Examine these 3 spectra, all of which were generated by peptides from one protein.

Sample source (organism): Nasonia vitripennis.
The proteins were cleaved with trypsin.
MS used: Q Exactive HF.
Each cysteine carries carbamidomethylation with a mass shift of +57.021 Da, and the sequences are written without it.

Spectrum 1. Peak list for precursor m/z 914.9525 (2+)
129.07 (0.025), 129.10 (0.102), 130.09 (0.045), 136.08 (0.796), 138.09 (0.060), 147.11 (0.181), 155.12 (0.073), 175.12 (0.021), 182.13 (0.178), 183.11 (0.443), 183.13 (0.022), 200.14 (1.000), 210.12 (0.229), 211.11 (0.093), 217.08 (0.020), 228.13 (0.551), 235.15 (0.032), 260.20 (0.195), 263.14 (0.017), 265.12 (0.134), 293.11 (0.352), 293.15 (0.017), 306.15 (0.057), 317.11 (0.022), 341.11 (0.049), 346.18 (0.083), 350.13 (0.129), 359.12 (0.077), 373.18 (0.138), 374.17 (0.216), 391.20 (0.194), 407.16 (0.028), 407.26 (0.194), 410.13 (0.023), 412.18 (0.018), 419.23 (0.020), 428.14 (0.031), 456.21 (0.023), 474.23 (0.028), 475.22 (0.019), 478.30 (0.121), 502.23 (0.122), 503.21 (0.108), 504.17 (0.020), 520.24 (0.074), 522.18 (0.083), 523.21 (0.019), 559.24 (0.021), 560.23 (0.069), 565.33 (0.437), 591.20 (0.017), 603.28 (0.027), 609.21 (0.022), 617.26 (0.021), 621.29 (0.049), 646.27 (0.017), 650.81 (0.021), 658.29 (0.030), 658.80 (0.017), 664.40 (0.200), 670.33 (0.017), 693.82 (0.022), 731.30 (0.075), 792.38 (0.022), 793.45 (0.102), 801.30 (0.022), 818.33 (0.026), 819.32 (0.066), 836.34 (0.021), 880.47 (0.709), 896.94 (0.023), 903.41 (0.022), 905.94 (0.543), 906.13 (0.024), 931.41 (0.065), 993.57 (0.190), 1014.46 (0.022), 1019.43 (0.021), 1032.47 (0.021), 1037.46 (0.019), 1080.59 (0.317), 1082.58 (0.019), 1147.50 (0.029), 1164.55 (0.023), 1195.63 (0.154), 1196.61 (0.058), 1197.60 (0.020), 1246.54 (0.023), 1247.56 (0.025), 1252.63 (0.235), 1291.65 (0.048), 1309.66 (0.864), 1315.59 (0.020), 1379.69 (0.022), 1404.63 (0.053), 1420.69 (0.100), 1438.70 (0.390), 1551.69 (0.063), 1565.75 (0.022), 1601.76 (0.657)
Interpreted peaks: 147.11 y1; 260.20 y2; 407.26 y3; 478.30 y4; 565.33 y5; 664.40 y6; 793.45 y7; 880.47 y8; 993.57 y9; 1080.59 y10; 1195.63 y11; 1252.63 y12; 1309.66 y13; 1438.70 y14; 1601.76 y15; 228.13 b2; 391.20 b3; 520.24 b4; 836.34 b8; 129.10 y1-H2O; 130.09 y1-NH3; 1291.65 y13-H2O; 1420.69 y14-H2O; 792.38 y15-H2O++; 210.12 b2-H2O; 211.11 b2-NH3; 373.18 b3-H2O; 374.17 b3-NH3; 502.23 b4-H2O; 503.21 b4-NH3; 559.24 b5-H2O; 560.23 b5-NH3; 617.26 b6-NH3; 731.30 b7-H2O; 818.33 b8-H2O; 819.32 b8-NH3; 931.41 b9-H2O; 1019.43 b10-NH3; 1147.50 b11-H2O; 1246.54 b12-H2O; 1404.63 b14-H2O; 1551.69 b15-H2O; 200.14 a2; 905.94 precursor-H2O++; 217.08 internal SE; 235.15 internal VY-CO; 263.14 internal VY; 265.12 internal YE-CO; 293.11 internal YE; 306.15 internal SAF; 317.11 internal GGDS; 350.13 internal YEG; 359.12 internal EGGD; 407.16 internal YEGG; 419.23 internal SAFI; 136.08 imm Y
Candidates:
1. QVYEGGDSISEVSAFIK (very strong, 99%)

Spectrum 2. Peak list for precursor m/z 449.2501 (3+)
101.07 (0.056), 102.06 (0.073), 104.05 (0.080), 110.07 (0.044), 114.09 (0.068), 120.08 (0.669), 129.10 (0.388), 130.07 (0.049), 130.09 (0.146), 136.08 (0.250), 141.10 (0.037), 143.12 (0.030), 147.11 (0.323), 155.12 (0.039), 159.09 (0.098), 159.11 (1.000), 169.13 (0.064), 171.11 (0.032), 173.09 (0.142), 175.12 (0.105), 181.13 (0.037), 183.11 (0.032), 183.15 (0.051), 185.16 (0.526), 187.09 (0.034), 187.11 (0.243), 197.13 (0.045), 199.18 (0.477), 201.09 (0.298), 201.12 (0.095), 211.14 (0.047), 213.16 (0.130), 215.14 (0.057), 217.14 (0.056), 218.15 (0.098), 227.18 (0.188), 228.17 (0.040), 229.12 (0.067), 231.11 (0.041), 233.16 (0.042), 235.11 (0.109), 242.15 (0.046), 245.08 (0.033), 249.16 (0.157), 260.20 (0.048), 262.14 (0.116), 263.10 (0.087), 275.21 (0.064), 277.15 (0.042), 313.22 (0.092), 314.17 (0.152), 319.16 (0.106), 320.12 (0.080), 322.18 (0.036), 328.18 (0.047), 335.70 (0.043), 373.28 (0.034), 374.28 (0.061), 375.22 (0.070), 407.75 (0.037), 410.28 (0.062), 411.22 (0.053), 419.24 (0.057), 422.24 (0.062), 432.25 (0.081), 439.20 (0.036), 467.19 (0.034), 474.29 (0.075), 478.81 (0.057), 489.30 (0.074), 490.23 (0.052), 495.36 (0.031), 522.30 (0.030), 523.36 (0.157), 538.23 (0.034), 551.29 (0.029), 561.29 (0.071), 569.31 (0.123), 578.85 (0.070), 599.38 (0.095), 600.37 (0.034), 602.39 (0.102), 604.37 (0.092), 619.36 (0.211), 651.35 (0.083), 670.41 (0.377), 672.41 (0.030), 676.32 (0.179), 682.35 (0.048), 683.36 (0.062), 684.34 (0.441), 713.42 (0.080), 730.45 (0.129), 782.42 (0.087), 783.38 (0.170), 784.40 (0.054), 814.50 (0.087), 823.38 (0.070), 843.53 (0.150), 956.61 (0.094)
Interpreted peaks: 147.11 y1; 262.14 y2; 319.16 y3; 432.25 y4; 561.29 y5; 676.32 y6; 823.38 y7; 313.22 b3; 410.28 b4; 523.36 b5; 129.10 y1-H2O; 130.09 y1-NH3; 197.13 b4-NH3++; 495.36 a5; 102.06 imm E; 120.08 imm F
Candidates:
1. KLAPIFDELGDK (very strong, 99%)
Probably co-isolated: SVAELLQLDVKK/3 at m/z 448.27, with 187.11 b2; 275.21 y2; 374.28 y3; 489.30 y4; 602.39 y5; 730.45 y6; 843.53 y7; 956.61 y8

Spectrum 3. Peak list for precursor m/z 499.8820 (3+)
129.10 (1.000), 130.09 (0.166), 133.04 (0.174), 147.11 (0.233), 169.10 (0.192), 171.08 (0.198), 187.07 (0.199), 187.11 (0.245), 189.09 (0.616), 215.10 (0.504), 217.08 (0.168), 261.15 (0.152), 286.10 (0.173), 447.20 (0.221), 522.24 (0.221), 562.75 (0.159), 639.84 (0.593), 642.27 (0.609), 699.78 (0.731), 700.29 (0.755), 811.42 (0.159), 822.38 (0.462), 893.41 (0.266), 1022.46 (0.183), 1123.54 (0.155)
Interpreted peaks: 147.11 y1; 261.15 y2; 522.24 y4; 822.38 y7; 893.41 y8; 447.20 y8++; 1022.46 y9; 642.27 y11++; 699.78 y12++; 215.10 b2; 129.10 y1-H2O; 130.09 y1-NH3; 187.11 a2; 189.09 internal DT-CO; 217.08 internal DT; 133.04 imm C(cam); 700.29 y12++ isotope
Candidates:
1. VDCTEAGKDTCNK (very strong, 99%)

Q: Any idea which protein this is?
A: Protein disulfide-isomerase (A0A7M7G183).

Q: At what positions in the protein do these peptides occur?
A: VDCTEAGKDTCNK (82-94), QVYEGGDSISEVSAFIK (219-235), KLAPIFDELGDK (405-416).

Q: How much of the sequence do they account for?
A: The protein has 498 residues and they cover 42 of them (8%).